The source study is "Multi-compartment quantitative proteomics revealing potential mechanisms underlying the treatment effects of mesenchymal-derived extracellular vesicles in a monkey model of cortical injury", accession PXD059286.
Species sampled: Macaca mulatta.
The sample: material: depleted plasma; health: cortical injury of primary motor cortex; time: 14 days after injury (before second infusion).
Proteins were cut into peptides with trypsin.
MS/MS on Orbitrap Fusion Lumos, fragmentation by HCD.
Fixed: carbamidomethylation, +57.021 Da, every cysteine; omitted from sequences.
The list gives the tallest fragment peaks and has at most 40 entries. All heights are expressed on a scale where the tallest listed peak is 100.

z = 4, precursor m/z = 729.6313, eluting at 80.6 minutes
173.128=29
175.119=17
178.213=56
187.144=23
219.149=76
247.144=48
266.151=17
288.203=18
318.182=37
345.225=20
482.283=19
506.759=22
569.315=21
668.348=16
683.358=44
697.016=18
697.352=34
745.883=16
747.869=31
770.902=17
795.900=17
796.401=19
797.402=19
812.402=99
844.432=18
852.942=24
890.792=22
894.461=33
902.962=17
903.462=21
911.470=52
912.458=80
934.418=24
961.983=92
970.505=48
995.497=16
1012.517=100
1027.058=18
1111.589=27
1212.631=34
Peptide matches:
- VFALDQKMRPSTDTITVTVENSHGLR, firm, 99%
Chemical formula: C125H207N37O41S
Precursor mass error: -0.3 ppm
Explained intensity: 53%
Bonds covered: 14 of 25
Measured neutral mass: 2914.496 Da
Order not fixed by the main ion series: V1-F2, L4-T14
Peaks accounted for:
y1	175.119
a2	219.149
b2	247.144
y2	288.203
b3	318.182
y3	345.225
y4	482.283
y9 2+	506.759
y5	569.315
y6	683.358
b14 2+	795.900
b14 2+ iso1	796.401
y7	812.402
b16 2+	902.962
b16 2+ iso1	903.462
y8	911.470
y9-NH3	995.497
y9	1012.517
y10	1111.589
y11	1212.631